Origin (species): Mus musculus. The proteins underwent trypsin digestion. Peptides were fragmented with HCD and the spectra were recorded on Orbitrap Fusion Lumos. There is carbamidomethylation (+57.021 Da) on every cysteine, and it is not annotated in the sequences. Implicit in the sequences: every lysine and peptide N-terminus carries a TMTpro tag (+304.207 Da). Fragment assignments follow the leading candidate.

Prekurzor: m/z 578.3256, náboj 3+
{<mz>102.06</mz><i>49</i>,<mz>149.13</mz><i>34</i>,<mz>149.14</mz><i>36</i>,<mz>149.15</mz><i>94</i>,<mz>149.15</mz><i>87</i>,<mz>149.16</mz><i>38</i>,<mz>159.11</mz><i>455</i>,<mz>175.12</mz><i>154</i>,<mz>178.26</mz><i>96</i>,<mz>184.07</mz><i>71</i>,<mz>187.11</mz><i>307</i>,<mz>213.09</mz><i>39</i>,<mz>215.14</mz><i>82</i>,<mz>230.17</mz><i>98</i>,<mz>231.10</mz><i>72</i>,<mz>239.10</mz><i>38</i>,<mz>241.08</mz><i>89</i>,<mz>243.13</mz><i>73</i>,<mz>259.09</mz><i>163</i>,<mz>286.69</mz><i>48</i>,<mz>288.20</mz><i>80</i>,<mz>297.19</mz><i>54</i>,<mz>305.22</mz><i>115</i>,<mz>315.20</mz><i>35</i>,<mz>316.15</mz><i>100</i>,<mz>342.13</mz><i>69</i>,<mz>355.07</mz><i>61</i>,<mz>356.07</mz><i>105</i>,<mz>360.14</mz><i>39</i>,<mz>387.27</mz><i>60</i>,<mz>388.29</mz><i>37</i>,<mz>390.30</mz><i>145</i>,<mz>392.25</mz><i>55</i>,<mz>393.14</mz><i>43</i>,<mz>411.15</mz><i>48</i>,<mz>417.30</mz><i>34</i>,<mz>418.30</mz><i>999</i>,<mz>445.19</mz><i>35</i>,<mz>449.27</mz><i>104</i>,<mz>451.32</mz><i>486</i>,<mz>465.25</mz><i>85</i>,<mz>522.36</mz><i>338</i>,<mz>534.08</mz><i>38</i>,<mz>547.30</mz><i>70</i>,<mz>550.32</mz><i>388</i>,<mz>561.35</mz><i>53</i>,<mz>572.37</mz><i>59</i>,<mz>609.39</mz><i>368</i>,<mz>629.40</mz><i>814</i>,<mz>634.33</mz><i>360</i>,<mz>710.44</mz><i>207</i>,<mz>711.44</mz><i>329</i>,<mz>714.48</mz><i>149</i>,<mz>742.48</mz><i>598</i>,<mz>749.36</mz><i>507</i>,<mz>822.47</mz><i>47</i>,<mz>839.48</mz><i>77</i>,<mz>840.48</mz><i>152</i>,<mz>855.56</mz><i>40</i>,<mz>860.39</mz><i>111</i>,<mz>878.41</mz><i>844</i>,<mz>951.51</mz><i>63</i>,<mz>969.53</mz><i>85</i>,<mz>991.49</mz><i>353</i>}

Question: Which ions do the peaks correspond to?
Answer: 175.12 is y1 +R, 288.20 is y2 +L, 387.27 is y3 +V, 547.30 is y4 +C, 634.33 is y5 +S, 749.36 is y6 +D, 878.41 is y7 +E, 991.49 is y8 +I, 418.30 is b1 +I, 572.37 is b3 +PG, 629.40 is b4 +G, 742.48 is b5 +I, 855.56 is b6 +I, 860.39 is y7-H2O, 390.30 is a1, 714.48 is a5, 215.14 is internal IE-CO, 243.13 is internal IE, 445.19 is internal IEDS, 102.06 is immonium E, 305.22 is intact tag

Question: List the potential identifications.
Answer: IPGGIIEDSCVLR - 99%

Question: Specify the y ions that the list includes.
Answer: y1, y2, y3, y4, y5, y6, y7 and y8.

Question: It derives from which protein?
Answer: T-complex protein 1 subunit gamma (Cct3, P80318), residues 204 to 216.